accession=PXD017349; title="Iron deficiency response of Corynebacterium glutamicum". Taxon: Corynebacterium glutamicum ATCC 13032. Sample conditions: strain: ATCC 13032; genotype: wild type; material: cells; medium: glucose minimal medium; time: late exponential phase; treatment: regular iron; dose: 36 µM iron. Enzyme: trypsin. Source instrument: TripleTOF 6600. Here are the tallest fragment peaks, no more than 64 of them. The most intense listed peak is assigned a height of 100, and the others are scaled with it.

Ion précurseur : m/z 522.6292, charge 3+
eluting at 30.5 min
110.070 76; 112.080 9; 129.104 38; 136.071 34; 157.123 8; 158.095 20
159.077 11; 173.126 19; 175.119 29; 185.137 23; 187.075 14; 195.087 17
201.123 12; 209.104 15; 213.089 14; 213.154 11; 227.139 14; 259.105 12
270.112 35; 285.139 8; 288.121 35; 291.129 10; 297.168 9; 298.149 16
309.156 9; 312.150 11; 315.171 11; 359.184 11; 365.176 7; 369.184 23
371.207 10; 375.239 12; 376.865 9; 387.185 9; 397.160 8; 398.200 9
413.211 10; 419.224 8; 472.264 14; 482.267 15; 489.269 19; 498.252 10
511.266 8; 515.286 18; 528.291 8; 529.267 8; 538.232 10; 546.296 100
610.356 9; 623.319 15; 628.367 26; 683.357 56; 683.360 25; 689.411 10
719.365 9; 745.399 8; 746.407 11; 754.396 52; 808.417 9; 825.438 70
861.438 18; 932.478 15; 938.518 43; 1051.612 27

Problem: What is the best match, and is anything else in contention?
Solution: KGETVLIAAHGNSLR, 99%

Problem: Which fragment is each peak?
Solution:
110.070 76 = imm(H); 112.080 9 = none; 129.104 38 = none; 136.071 34 = none; 157.123 8 = none; 158.095 20 = y1-NH3
159.077 11 = none; 173.126 19 = none; 175.119 29 = y1; 185.137 23 = none; 187.075 14 = none; 195.087 17 = int HG
201.123 12 = int TV; 209.104 15 = int AH; 213.089 14 = none; 213.154 11 = none; 227.139 14 = none; 259.105 12 = int GNS
270.112 35 = none; 285.139 8 = none; 288.121 35 = int GET; 291.129 10 = none; 297.168 9 = none; 298.149 16 = none
309.156 9 = none; 312.150 11 = none; 315.171 11 = b3; 359.184 11 = none; 365.176 7 = none; 369.184 23 = y7-NH3^2
371.207 10 = none; 375.239 12 = y3; 376.865 9 = none; 387.185 9 = int GETV; 397.160 8 = none; 398.200 9 = b4-H2O
413.211 10 = none; 419.224 8 = none; 472.264 14 = none; 482.267 15 = none; 489.269 19 = y4; 498.252 10 = b5-NH3
511.266 8 = none; 515.286 18 = b5; 528.291 8 = y5-H2O; 529.267 8 = y5-NH3; 538.232 10 = none; 546.296 100 = y5
610.356 9 = b6-H2O; 623.319 15 = none; 628.367 26 = b6; 683.357 56 = y6; 683.360 25 = none; 689.411 10 = none
719.365 9 = none; 745.399 8 = none; 746.407 11 = none; 754.396 52 = y7; 808.417 9 = y8-NH3; 825.438 70 = y8
861.438 18 = none; 932.478 15 = none; 938.518 43 = y9; 1051.612 27 = y10

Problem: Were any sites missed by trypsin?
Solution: Missed sites: 1, after K1.